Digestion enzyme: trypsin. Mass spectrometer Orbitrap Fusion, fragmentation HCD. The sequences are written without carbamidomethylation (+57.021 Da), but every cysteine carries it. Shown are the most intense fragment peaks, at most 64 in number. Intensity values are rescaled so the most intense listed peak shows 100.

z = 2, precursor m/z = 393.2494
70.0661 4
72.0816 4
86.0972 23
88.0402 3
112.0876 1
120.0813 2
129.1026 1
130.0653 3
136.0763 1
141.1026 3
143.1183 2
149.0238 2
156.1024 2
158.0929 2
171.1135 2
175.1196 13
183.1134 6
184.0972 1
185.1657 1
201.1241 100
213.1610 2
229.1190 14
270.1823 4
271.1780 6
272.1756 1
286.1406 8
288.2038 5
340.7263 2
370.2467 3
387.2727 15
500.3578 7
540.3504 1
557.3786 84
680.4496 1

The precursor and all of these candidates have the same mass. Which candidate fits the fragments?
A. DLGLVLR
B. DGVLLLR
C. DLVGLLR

DLGLVLR, option A.

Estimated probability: 99%
Peaks accounted for: 175.12 -> y1; 288.20 -> y2; 387.27 -> y3; 500.36 -> y4; 557.38 -> y5; 229.12 -> b2; 286.14 -> b3; 158.09 -> y1-NH3; 271.18 -> y2-NH3; 370.25 -> y3-NH3; 540.35 -> y5-NH3; 88.04 -> a1; 201.12 -> a2; 143.12 -> internal LG-CO; 171.11 -> internal LG; 185.17 -> internal LV-CO; 213.16 -> internal LV; 270.18 -> internal GLV; 72.08 -> immonium V; 86.10 -> immonium L/I; 112.09 -> immonium R-NH3